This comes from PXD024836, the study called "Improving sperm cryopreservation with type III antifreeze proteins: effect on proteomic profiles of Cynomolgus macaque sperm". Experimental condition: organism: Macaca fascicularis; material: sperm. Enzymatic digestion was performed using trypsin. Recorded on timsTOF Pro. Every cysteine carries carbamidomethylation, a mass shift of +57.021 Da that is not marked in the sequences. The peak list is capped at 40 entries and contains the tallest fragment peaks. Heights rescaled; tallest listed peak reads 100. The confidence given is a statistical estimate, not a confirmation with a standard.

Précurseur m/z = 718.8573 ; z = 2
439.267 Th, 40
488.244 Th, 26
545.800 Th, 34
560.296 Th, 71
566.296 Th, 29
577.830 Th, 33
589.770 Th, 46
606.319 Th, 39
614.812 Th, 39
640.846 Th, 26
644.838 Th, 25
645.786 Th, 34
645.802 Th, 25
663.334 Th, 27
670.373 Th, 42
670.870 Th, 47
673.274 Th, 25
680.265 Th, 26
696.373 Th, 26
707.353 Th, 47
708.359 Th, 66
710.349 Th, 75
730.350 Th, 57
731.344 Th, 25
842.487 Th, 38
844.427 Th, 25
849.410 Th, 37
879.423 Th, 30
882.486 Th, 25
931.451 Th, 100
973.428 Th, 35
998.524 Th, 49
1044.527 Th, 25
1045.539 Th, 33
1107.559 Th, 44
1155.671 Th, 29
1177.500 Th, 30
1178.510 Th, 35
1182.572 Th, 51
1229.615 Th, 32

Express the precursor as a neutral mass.
First m/z − 1.00728, then × 2: 1435.700 Da.

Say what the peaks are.
y5 = 560.30 | y6 +F = 707.35 | y7 +H = 844.43 | y8 +S = 931.45 | y9 +I = 1044.53 | y10(2+) +S = 566.30 | y11(2+) +P = 614.81 | y12(2+) +P = 663.33 | b7 = 730.35 | b11 = 1177.50 | b12(2+) +I = 645.80 | b5-H2O = 488.24 | precursor-NH3(2+) = 710.35 | y9 isotope = 1045.54 | b11 isotope = 1178.51

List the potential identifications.
[-17.0265]-QPPSISHFGENIK
Probability correct: 99%

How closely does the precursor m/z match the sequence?
m/z (calc) = 718.8621; error = -6.6 ppm.

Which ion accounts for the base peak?
At m/z 931.451 the ion is y8, which denotes the last 8 residues (SHFGENIK), charge 1+.

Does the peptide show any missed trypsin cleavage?
Missed cleavages: none.